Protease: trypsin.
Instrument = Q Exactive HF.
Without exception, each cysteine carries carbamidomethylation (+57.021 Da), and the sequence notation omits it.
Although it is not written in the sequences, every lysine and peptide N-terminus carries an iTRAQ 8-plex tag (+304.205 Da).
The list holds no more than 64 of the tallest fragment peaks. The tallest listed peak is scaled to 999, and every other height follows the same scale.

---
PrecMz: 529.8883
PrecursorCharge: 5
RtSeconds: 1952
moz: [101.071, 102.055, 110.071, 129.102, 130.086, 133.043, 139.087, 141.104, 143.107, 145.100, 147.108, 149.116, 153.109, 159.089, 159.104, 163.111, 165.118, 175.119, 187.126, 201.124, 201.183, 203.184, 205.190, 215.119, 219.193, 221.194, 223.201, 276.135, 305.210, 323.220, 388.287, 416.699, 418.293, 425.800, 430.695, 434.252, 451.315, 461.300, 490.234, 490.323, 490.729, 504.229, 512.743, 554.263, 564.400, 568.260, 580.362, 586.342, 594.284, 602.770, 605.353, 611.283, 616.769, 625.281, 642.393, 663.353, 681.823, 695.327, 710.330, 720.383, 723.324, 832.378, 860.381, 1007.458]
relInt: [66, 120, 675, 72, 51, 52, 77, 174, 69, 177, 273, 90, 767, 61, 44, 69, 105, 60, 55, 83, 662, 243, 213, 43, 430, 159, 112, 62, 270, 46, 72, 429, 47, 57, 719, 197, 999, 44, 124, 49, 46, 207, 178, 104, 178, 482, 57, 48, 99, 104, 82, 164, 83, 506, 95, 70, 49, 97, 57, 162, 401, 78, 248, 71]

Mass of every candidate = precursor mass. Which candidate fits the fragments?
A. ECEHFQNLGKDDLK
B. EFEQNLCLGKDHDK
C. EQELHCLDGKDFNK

(A)
Tally of matched b and y ions: 14 for A, 2 for B and 2 for C.

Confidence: confident
Annotation:
m/z 451.32: y(1)
m/z 564.40: y(2)
m/z 642.39: y(6)++
m/z 434.25: b(1)
m/z 594.28: b(2)
m/z 723.32: b(3)
m/z 860.38: b(4)
m/z 430.70: b(4)++
m/z 1007.46: b(5)
m/z 504.23: b(5)++
m/z 568.26: b(6)++
m/z 625.28: b(7)++
m/z 681.82: b(8)++
m/z 710.33: b(9)++
m/z 616.77: b(7)-NH3++
m/z 695.33: a(3)
m/z 276.14: internal-FQ
m/z 490.32: internal-GK
m/z 605.35: internal-GKD
m/z 720.38: internal-GKDD
m/z 101.07: Imm-Q
m/z 102.06: Imm-E
m/z 110.07: Imm-H
m/z 133.04: Imm-C(cam)
m/z 305.21: tag ion